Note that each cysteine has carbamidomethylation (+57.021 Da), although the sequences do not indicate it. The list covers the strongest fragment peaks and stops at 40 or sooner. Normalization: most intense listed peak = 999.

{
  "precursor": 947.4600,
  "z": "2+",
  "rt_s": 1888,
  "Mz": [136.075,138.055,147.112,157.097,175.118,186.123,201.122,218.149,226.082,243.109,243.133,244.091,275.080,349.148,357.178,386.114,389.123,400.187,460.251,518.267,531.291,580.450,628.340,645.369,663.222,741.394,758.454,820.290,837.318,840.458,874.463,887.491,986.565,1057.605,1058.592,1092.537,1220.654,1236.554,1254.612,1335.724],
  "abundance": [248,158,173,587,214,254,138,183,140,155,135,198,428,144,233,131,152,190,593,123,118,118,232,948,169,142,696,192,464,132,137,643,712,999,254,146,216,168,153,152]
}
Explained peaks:
ion	m/z
y1	147.112
y2	218.149
y4	460.251
y6	645.369
y7	758.454
y8	887.491
y9	986.565
y10	1057.605
y11	1220.654
b1	157.097
b3	400.187
b6	837.318
y2-NH3	201.122
y6-NH3	628.340
b6-NH3	820.290
int(GK)	186.123
int(EN-H2O)	226.082
int(NQ)	243.109
int(EL)	243.133
int(EN)	244.091
int(NC)	275.080
int(NYA)	349.148
int(NCN)	389.123
immonium Y	136.075
Ranked matches: {"[+43.0058]-LENCNYAVELGKNQAK": "99%"}
Modifications: carbamylation on the N-terminus
Theoretical neutral mass: 1892.9051 Da
Precursor mass error: +0.2 ppm
Precursor neutral mass: 1892.905 Da
Order not fixed by the main ion series: E2-N3, C4-N5, G11-K12, N13-Q14

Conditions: Sample origin: Homo sapiens. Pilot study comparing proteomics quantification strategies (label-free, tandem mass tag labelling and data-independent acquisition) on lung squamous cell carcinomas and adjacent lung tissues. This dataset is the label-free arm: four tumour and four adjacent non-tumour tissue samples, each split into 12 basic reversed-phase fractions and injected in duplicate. Sample conditions: material: lung tissue; clinical group: lung squamous cell carcinoma tumor; method: label-free LC-MS/MS, Q Exactive, basic reversed-phase fractionation; fraction: bRPLC fraction 01. Digested with trypsin. MS/MS fragmentation: HCD.